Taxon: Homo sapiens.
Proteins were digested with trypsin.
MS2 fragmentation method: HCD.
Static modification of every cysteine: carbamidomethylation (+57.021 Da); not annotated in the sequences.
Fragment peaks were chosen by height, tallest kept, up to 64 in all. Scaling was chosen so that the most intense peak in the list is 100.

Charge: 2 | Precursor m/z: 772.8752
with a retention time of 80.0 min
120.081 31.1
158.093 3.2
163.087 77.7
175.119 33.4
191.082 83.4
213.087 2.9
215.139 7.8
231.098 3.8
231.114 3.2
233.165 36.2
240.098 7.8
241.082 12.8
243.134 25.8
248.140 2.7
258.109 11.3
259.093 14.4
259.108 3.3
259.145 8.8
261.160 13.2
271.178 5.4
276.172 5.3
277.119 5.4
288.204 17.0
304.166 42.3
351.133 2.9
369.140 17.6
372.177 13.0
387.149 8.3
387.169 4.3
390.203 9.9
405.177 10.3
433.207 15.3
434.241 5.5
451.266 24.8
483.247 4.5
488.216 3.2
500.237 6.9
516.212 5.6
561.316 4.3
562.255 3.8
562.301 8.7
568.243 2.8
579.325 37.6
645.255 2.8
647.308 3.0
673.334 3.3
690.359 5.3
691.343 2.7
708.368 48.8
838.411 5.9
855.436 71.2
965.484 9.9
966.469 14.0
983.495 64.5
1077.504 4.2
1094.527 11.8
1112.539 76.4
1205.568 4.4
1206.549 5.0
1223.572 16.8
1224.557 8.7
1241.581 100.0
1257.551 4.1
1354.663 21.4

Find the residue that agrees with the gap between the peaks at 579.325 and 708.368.
The spacing comes out at 129.043. That corresponds to glutamate (E), residue mass 129.043.

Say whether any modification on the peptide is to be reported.
Yes, it carries carbamylation on the N-terminus.

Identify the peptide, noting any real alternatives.
- [Carbamyl]-FIEEQFEQYLR - confident

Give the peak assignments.
y1+ (175.119), y2+ (288.204), y3+ (451.266), y4+ (579.325), y5+ (708.368), y6+ (855.436), y7+ (983.495), y8+ (1112.539), y9+ (1241.581), y10+ (1354.663), b1+ (191.082), b2+ (304.166), b3+ (433.207), b4+ (562.255), b9+ (1257.551), y1-NH3+ (158.093), y2-NH3+ (271.178), y3-NH3+ (434.241), y4-H2O+ (561.316), y4-NH3+ (562.301), y5-H2O+ (690.359), y5-NH3+ (691.343), y6-NH3+ (838.411), y7-H2O+ (965.484), y7-NH3+ (966.469), y7-H2O++ (483.247), y8-H2O+ (1094.527), y9-H2O+ (1223.572), y9-NH3+ (1224.557), a1+ (163.087), a2+ (276.172), IE-CO internal (215.139), EE-CO internal (231.098), EQ-H2O internal (240.098), EE-H2O internal (241.082), IE internal (243.134), EQ internal (258.109), EE internal (259.093), FE-H2O internal (259.108), FE internal (277.119), EEQ-H2O internal (369.140), IEE internal (372.177), EEQ internal (387.149), EQF-H2O internal (387.169), EQF internal (405.177), IEEQ internal (500.237), FEQY internal (568.243), immonium F (120.081)

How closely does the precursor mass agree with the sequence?
Calc. m/z 772.8726, error +3.3 ppm.

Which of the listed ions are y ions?
y1, y2, y3, y4, y5, y6, y7, y8, y9 and y10.

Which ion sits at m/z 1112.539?
m/z: 1112.539 | Ion: y8+ | Description: the last 8 residues (EQFEQYLR), charge 1+